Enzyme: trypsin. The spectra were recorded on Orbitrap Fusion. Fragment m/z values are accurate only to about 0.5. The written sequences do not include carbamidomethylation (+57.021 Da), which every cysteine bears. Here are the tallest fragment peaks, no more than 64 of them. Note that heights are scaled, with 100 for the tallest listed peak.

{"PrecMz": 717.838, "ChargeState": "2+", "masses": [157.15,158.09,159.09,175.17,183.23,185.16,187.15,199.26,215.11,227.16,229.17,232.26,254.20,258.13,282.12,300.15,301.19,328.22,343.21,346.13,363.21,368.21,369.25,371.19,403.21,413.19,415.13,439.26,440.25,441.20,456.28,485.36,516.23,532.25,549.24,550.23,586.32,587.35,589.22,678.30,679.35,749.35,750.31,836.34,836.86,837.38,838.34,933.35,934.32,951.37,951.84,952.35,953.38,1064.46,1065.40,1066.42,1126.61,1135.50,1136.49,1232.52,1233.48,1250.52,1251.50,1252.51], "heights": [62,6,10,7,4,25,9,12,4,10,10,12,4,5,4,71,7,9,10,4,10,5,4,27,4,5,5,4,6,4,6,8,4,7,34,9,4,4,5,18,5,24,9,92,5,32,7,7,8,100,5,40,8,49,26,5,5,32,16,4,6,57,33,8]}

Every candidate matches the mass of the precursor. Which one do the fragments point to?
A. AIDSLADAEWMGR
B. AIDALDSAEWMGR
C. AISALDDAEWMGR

The answer is B, AIDALDSAEWMGR.

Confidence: secure
Marked peaks: 175.17 [y1], 232.26 [y2], 363.21 [y3], 549.24 [y4], 678.30 [y5], 749.35 [y6], 836.34 [y7], 951.37 [y8], 1064.46 [y9], 1135.50 [y10], 1250.52 [y11], 185.16 [b2], 300.15 [b3], 371.19 [b4], 215.11 [y2-NH3], 346.13 [y3-NH3], 532.25 [y4-NH3], 933.35 [y8-H2O], 934.32 [y8-NH3], 1233.48 [y11-NH3], 282.12 [b3-H2O], 157.15 [a2], 343.21 [a4], 456.28 [a5], 159.09 [imm. W], 550.23 [y4 M+1], 679.35 [y5 M+1], 750.31 [y6 M+1], 1065.40 [y9 M+1], 1136.49 [y10 M+1], 1251.50 [y11 M+1]